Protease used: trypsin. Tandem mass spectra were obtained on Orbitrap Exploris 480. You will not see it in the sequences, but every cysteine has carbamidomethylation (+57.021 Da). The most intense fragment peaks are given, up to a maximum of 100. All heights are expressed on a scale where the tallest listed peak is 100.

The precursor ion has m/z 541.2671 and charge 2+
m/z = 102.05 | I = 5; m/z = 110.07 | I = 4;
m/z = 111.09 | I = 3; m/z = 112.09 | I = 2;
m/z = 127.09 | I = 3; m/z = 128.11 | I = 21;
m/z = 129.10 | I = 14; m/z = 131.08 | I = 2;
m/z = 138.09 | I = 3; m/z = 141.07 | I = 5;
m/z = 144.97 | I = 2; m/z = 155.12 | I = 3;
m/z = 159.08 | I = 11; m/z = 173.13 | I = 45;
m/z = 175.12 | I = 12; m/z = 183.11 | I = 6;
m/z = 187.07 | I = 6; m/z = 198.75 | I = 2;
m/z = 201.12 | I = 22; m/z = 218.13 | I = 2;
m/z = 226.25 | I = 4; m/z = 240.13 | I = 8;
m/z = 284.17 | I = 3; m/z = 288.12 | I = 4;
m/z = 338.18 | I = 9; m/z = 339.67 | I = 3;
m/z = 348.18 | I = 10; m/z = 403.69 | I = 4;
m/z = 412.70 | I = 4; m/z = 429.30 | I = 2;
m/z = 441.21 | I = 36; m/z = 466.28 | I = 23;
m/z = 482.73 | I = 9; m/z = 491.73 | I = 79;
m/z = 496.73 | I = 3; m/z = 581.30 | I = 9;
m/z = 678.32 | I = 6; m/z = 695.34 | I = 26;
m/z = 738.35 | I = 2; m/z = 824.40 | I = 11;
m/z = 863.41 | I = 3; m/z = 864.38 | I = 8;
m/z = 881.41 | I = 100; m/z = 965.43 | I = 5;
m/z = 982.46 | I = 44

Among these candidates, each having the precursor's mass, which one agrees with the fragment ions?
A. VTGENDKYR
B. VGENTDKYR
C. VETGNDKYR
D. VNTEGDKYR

Pick A, VTGENDKYR.

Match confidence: secure, 99%
Explained peaks: 102.05 = immonium E; 112.09 = immonium R-NH3; 131.08 = TG-CO internal; 141.07 = TG-H2O internal; 159.08 = TG internal; 173.13 = a2; 175.12 = y1; 183.11 = b2-H2O; 187.07 = GE internal; 201.12 = b2; 240.13 = b3-H2O; 288.12 = TGE internal; 338.18 = y2; 339.67 = y5-NH3++; 348.18 = y5++; 403.69 = y6-H2O++; 412.70 = y6++; 441.21 = y7++; 466.28 = y3; 482.73 = y8-H2O++; 491.73 = y8++; 581.30 = y4; 678.32 = y5-NH3; 695.34 = y5; 864.38 = y7-NH3; 881.41 = y7; 965.43 = y8-NH3; 982.46 = y8